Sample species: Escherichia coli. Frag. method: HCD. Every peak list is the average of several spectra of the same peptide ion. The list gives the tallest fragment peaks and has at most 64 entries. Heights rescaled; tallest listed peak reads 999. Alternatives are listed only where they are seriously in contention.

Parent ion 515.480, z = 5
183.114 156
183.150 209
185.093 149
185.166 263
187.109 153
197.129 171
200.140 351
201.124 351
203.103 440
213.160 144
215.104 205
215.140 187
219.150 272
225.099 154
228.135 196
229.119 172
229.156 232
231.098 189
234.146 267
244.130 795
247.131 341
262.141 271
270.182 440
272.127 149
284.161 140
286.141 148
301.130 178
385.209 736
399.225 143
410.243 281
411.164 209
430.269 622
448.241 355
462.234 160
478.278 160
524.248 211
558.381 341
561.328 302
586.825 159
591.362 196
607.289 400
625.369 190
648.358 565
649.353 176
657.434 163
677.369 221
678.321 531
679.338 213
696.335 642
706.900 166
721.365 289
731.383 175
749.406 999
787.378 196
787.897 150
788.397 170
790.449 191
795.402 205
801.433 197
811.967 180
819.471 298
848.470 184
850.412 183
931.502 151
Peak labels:
ion	m/z
y2	234.15
y4	430.27
y6	657.43
y11 2+	625.37
y12 2+	706.90
y14 2+	811.97
b2	231.10
b7	788.40
b13 2+	787.90
a2	203.10
Putative peptide: TENTRVSYPIYHIDNIVKPVSK
Estimated probability: 0.99
Lower-ranked matches: none close
Modifications: none
Calculated mass: 2572.3649 Da
Species: Escherichia coli